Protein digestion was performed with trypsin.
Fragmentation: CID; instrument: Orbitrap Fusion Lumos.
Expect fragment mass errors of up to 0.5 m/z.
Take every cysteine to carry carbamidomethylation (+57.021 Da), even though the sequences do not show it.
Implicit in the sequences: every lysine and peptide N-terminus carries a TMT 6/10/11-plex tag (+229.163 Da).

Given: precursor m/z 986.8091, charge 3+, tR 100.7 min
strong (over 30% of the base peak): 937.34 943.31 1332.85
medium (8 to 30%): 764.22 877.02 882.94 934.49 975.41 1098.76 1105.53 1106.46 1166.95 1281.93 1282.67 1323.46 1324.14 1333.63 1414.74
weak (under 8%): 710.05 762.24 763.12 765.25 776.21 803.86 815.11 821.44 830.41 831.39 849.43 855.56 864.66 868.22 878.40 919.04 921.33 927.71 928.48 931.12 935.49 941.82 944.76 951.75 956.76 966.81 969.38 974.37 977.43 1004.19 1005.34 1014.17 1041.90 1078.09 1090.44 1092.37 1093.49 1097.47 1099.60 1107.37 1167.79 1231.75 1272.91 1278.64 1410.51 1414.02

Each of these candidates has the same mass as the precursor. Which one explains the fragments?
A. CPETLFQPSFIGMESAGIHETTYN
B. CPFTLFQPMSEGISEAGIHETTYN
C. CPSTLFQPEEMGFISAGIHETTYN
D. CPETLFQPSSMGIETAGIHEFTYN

Answer: A, CPETLFQPSFIGMESAGIHETTYN.

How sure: secure
What each peak is: y6 = 764.22, y6 iso1 = 765.25, b5 = 830.41, b5 iso1 = 831.39, y8 = 934.49, y8 iso1 = 935.49, y9 = 1005.34, y10 = 1092.37, y10 iso1 = 1093.49, b7 = 1105.53, b19++ = 1166.95, b21++ = 1281.93, b22-H2O++ or b22-NH3++ = 1323.46